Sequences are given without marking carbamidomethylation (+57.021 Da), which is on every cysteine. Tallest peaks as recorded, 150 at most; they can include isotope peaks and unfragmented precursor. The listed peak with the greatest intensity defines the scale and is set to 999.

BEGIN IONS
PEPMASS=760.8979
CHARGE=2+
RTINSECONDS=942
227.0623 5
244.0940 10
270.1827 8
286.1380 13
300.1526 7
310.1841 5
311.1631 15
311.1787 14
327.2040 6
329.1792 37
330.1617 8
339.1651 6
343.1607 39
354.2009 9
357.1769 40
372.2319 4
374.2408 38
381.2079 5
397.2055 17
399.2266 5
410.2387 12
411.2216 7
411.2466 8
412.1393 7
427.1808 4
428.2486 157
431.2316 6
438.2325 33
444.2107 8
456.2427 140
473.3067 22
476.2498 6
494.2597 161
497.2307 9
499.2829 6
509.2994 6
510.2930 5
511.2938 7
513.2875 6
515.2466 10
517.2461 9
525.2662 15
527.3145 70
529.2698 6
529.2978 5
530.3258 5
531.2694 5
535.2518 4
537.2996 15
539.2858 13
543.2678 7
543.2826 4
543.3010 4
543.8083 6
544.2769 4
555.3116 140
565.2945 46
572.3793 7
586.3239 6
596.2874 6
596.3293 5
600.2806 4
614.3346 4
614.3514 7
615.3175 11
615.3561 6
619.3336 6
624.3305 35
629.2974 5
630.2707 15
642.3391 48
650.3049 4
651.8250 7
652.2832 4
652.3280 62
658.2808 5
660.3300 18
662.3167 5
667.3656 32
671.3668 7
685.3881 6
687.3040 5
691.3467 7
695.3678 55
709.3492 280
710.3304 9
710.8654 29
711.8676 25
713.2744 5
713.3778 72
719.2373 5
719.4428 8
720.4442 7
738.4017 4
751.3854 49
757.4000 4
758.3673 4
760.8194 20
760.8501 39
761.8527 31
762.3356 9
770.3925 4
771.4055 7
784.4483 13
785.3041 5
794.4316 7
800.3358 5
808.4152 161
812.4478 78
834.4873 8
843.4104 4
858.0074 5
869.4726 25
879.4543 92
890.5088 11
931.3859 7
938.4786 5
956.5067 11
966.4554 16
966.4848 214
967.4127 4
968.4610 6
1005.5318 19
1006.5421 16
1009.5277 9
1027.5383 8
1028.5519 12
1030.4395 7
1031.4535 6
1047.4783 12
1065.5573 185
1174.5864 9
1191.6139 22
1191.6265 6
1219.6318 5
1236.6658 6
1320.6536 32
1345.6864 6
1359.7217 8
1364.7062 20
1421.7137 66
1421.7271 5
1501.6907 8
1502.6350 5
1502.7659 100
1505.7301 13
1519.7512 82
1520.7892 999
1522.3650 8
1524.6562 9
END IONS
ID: VGEGIVSAVGSAPSYK (secure)
Mods: none; Chemical formula: C67H109N17O23; Calculated mass: 1519.7882 Da; Precursor mass error: -4.6 ppm; Share of listed intensity explained: 73%
Interpreted peaks: 244.09 (internal-GEG), 270.18 (internal-GIV), 286.14 (b3), 300.15 (internal-EGI), 343.16 (b4), 357.18 (internal-GEGI), 397.21 (y3), 428.25 (a5), 431.23 (y9-H2O²⁺), 438.23 (b5-H2O), 456.24 (b5), 476.25 (y4-H2O), 494.26 (y4), 527.31 (a6), 537.30 (b6-H2O), 555.31 (b6), 565.29 (y5), 614.35 (a7), 624.33 (b7-H2O), 642.34 (b7), 652.33 (y6), 685.39 (a8), 691.35 (y7-H2O), 695.37 (b8-H2O), 709.35 (y7), 713.38 (b8), 784.45 (a9), 794.43 (b9-H2O), 808.42 (y8), 812.45 (b9), 869.47 (b10), 879.45 (y9), 938.48 (b11-H2O), 956.51 (b11), 966.48 (y10), 1009.53 (b12-H2O), 1027.54 (b12), 1065.56 (y11), 1364.71 (y14), 1421.71 (y15), 1520.79 (p)
Probably co-isolated: TVENADGNFVVLNK, charge 2, m/z 760.39; its peaks: 330.16 (b3), 374.24 (y3), 444.21 (b4), 473.31 (y4), 515.25 (b5), 630.27 (b6), 719.44 (y6), 890.51 (y8), 1005.53 (y9)

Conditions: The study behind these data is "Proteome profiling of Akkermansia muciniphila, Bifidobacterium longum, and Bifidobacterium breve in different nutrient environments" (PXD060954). Origin (species): Akkermansia muciniphila ATCC BAA-835. The sample: strain: ATCC BAA-835; treatment: monoculture; medium: BHI base medium; material: cell pellet; time: 24 h. The digest was prepared with trypsin. The data come from timsTOF Pro.